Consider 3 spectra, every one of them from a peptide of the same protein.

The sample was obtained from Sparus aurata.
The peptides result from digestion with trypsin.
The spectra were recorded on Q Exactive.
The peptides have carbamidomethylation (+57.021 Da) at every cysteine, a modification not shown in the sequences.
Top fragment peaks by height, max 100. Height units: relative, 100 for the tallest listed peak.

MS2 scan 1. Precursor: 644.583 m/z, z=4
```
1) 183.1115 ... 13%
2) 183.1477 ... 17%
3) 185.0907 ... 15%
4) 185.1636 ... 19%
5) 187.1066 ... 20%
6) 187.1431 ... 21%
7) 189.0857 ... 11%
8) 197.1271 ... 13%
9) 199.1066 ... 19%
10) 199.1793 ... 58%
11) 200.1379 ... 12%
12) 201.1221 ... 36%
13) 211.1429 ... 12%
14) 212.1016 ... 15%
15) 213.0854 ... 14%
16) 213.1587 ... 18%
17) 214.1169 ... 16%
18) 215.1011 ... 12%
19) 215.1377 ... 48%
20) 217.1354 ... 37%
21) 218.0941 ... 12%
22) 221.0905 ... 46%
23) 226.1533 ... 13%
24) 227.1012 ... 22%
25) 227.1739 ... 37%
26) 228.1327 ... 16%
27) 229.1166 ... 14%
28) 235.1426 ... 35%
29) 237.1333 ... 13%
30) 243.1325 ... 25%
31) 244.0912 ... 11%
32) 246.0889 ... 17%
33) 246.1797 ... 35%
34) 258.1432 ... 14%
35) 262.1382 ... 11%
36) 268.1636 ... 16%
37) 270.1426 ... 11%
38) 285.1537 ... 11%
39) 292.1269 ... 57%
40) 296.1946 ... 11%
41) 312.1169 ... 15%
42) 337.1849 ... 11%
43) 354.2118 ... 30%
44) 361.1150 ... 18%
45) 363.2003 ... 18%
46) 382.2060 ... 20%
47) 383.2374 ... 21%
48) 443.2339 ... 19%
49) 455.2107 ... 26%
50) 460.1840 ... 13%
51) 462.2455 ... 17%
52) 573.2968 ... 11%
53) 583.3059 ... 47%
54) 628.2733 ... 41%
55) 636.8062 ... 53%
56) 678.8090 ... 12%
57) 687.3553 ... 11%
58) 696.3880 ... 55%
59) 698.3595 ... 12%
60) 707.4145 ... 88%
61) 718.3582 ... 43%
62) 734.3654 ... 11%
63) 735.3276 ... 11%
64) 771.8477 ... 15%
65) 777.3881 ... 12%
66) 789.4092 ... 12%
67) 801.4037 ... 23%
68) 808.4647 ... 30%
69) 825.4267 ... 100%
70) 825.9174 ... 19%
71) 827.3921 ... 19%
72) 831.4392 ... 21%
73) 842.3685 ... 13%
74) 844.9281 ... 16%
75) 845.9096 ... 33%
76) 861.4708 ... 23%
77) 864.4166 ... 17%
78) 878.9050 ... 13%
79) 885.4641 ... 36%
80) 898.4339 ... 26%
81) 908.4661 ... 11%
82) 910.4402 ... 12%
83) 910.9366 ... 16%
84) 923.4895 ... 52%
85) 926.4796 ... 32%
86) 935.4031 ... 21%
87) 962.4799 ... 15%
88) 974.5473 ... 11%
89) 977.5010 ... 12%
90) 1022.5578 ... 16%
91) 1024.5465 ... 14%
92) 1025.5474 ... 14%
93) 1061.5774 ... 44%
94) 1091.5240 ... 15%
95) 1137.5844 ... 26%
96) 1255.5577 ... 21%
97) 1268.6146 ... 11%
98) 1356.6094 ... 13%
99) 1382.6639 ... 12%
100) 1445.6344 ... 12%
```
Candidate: KPEIDIETPAVNMDVDTPNIHVK
Match confidence: 0.99
Ion assignments: y2 246.1797 | y3 383.2374 | y6 707.4145 | y6^2 354.2118 | y7 808.4647 | y8 923.4895 | y8^2 462.2455 | y9 1022.5578 | y10 1137.5844 | y11 1268.6146 | y12 1382.6639 | b2 226.1533 | b5 583.3059 | b6 696.3880 | b7 825.4267 | b8 926.4796 | b3-18 337.1849 | b8-18 908.4661 | internal PAV 268.1636 | internal TPA 270.1426 | internal AVN 285.1537 | internal NMD 361.1150 | internal PAVN 382.2060 | internal PEID 455.2107 | internal VNMD 460.1840 | internal PAVNMD 628.2733

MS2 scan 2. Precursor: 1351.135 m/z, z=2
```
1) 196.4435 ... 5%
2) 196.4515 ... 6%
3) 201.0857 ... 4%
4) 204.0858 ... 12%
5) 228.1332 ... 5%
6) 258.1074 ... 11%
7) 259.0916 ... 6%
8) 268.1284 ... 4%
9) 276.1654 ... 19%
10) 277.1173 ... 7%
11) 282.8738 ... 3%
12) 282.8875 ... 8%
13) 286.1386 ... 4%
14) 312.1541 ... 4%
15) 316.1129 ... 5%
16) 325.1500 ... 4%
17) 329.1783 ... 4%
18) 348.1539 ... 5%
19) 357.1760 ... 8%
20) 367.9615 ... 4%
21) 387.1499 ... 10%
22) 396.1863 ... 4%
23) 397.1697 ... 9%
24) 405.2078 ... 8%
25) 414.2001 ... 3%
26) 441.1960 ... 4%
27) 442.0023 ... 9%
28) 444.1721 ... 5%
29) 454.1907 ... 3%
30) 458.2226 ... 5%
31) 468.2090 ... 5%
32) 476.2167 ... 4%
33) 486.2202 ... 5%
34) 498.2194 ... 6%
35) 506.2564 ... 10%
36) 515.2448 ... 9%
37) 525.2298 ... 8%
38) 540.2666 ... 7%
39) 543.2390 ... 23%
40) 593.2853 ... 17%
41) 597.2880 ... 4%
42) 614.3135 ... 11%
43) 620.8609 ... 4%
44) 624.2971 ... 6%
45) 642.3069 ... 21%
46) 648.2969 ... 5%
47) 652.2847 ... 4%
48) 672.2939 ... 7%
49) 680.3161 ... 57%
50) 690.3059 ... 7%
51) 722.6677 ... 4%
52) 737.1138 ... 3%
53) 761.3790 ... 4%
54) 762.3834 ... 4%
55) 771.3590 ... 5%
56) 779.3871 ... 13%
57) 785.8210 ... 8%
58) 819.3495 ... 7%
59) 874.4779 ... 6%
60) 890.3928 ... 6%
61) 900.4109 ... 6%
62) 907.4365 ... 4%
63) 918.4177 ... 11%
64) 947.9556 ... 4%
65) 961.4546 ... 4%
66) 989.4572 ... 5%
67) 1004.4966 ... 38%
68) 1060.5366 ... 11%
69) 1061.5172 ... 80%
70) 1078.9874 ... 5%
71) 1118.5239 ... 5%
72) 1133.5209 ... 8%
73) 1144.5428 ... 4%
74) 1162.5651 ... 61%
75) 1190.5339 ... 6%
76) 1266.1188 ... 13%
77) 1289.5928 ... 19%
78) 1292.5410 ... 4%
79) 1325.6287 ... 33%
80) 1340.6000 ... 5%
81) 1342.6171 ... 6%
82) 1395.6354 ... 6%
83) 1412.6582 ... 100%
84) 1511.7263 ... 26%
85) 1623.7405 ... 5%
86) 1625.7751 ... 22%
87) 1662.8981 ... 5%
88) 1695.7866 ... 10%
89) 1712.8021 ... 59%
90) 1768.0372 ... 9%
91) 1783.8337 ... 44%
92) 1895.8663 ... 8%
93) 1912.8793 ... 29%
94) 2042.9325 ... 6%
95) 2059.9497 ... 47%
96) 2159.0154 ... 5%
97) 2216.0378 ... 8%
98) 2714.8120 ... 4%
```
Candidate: VGAEEGVFEASNVSYTGPQVSSTETR
Match confidence: 0.99
Ion assignments: y2 276.1654 | y3 405.2078 | y4 506.2564 | y5 593.2853 | y6 680.3161 | y7 779.3871 | y8 907.4365 | y9 1004.4966 | y10 1061.5172 | y11 1162.5651 | y12 1325.6287 | y13 1412.6582 | y14 1511.7263 | y15 1625.7751 | y16 1712.8021 | y17 1783.8337 | y18 1912.8793 | y19 2059.9497 | y20 2159.0154 | y21 2216.0378 | b3 228.1332 | b4 357.1760 | b5 486.2202 | b6 543.2390 | b7 642.3069 | b9 918.4177 | b10 989.4572 | b12 1190.5339 | b13 1289.5928 | y7-18 761.3790 | y13-17 1395.6354 | y16-17 1695.7866 | y18-17 1895.8663 | y19-17 2042.9325 | b5-18 468.2090 | b6-18 525.2298 | b7-18 624.2971 | b8-18 771.3590 | b9-18 900.4109 | a4 329.1783 | a5 458.2226 | a6 515.2448 | a7 614.3135 | a10 961.4546 | precursor-17^2 1342.6171 | internal AE 201.0857 | internal GAE 258.1074 | internal EE 259.0916 | internal EGV-18 268.1284 | internal FE 277.1173 | internal EGV 286.1386 | internal EEG 316.1129 | internal FEA 348.1539 | internal GAEE 387.1499

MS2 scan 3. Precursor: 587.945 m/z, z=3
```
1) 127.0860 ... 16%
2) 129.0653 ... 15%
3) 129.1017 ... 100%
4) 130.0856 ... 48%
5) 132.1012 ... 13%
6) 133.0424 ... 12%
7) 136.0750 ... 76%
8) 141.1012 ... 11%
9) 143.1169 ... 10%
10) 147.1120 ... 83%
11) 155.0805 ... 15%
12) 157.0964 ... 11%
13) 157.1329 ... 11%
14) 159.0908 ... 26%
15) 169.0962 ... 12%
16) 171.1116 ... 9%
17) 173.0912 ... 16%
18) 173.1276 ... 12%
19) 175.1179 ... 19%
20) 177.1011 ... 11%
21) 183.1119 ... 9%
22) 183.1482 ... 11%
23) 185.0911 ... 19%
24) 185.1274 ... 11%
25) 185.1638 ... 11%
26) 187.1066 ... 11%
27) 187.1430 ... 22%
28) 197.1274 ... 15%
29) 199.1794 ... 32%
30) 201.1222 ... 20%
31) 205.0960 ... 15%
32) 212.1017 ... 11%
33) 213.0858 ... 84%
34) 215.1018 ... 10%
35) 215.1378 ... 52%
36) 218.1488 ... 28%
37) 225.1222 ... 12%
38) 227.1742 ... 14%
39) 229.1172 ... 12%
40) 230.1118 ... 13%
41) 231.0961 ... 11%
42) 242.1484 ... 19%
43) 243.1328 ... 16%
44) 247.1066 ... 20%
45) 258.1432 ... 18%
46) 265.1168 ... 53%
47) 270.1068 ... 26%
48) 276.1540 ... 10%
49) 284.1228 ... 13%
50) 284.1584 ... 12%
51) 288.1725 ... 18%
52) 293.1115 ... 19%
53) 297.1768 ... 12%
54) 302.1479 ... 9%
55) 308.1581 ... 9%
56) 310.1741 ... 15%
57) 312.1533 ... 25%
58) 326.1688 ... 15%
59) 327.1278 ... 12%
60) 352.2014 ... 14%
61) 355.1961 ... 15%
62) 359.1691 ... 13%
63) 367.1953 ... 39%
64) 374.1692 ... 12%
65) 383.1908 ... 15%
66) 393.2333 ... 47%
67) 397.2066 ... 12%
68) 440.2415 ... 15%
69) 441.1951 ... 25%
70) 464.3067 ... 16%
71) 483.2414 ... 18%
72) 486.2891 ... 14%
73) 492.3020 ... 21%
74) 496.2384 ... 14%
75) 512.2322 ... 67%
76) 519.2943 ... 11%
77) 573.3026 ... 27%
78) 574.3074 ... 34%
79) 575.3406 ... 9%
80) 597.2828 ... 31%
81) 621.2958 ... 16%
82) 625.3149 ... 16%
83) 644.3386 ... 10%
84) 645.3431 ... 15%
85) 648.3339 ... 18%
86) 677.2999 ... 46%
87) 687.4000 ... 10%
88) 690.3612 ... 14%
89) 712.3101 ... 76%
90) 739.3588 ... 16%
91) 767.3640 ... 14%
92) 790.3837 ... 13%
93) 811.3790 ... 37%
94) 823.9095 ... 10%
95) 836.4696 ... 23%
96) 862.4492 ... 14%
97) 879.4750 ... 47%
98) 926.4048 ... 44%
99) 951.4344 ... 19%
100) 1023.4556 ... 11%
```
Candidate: APDVEIGGPDVDTEGYK
Match confidence: 0.99
Ion assignments: y1 147.1120 | y2 310.1741 | y3 367.1953 | y4 496.2384 | y5 597.2828 | y6 712.3101 | y7 811.3790 | y8 926.4048 | y9 1023.4556 | b2 169.0962 | b3 284.1228 | b4 383.1908 | b5 512.2322 | b6 625.3149 | b8 739.3588 | b10 951.4344 | y1-18 129.1017 | y1-17 130.0856 | a2 141.1012 | a4 355.1961 | internal GGP 212.1017 | internal GPD 270.1068 | internal PDV 312.1533 | internal GGPD 327.1278 | internal PDVE 441.1951 | immonium Y 136.0750

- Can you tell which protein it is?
  AHNAK nucleoprotein (AHNAK, A0A671VWS5).